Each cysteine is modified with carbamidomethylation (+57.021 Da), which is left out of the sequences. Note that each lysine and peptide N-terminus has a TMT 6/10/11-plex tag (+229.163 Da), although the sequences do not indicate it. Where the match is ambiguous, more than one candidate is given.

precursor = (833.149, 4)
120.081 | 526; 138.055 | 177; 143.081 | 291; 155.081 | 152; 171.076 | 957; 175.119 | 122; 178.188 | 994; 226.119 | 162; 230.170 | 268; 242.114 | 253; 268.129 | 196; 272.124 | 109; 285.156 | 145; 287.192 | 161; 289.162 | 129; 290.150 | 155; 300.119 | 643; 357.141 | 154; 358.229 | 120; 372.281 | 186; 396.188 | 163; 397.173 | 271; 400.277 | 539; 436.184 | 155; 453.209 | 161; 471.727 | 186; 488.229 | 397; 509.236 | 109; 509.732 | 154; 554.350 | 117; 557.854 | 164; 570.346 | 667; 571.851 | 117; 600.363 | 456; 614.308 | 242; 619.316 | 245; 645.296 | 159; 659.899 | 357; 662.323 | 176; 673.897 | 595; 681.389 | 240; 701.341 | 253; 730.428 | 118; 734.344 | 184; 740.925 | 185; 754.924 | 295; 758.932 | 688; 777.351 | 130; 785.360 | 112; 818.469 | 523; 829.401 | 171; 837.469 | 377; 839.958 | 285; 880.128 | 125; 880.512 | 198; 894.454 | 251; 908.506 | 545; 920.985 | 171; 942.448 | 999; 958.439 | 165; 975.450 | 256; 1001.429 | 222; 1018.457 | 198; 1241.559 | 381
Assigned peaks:
175.119	y1
614.308	y6
701.341	y7
829.401	y9
942.448	y10
471.727	y10++
1241.559	y13
287.192	b1
400.277	b2
570.346	b4
837.469	b7
908.506	b8
372.281	a2
880.512	a8
226.119	int(PGA)
242.114	int(GAP(+15.99))
268.129	int(GP(+15.99)P)
300.119	int(P(+15.99)GE)
357.141	int(GEP(+15.99)G)
396.188	int(P(+15.99)GPQ)
397.173	int(PP(+15.99)GE)
453.209	int(P(+15.99)GPQG)
509.236	int(P(+15.99)GP(+15.99)PGA)
120.081	Imm-F
230.170	tag ion
Potential peptides:
- GLP(+15.99)GP(+15.99)PGAP(+15.99)GPQGFQGPP(+15.99)GEP(+15.99)GEP(+15.99)GASGPMGPR - doubtful
- GLP(+15.99)GPP(+15.99)GAP(+15.99)GP(+15.99)QGFQGPPGEP(+15.99)GEP(+15.99)GASGPMGPR - doubtful
Observed mass: 3328.567 Da

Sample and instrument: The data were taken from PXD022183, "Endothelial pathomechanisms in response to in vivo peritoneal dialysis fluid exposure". The sample was prepared from Homo sapiens. The peptides come from proteins digested with trypsin. These are HCD spectra acquired on Q Exactive.